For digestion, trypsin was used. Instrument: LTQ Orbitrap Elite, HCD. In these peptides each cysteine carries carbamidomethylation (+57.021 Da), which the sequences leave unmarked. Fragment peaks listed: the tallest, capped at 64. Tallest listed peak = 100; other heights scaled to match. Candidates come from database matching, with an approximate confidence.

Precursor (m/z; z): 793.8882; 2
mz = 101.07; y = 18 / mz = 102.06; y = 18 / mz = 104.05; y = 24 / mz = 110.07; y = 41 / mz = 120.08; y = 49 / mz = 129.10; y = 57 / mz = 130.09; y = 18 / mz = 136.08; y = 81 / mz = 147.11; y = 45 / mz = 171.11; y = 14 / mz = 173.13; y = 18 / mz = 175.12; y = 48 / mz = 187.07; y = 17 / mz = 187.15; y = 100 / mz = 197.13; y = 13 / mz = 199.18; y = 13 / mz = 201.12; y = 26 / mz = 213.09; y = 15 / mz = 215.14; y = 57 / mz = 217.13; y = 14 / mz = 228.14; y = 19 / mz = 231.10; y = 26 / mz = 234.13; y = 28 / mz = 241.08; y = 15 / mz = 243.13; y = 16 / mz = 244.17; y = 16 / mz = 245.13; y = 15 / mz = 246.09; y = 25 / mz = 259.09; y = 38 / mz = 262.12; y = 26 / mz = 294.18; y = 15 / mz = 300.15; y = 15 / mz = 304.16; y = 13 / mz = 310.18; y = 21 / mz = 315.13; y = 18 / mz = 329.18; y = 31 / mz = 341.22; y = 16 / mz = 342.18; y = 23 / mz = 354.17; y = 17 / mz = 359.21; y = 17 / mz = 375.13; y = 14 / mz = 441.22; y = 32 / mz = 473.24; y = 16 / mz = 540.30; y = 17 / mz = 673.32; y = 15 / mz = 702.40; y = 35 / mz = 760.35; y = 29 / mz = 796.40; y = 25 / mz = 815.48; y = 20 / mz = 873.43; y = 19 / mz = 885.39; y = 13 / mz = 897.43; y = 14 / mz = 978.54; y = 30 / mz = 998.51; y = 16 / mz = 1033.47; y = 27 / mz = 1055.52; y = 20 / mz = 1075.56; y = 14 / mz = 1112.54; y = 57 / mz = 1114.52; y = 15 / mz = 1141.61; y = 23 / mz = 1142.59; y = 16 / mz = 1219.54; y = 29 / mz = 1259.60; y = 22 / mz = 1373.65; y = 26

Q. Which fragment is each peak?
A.
175.12	y1
702.40	y6
815.48	y7
978.54	y8
1141.61	y9
246.09	b2
375.13	b3
885.39	b7
101.07	imm(Q)
102.06	imm(E)
104.05	imm(M)
136.08	imm(Y)

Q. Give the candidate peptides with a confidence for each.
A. MNEAYYITIANQR
Confidence: very strong, 99%
Looks chimeric with: TINFGGTEEVVHER, charge 2, m/z 794.39; its peaks: b2 215.14, y2 304.16, b3 329.18, y3 441.22, y4 540.30, y8 998.51, y9 1055.52, y10 1112.54, y12 1373.65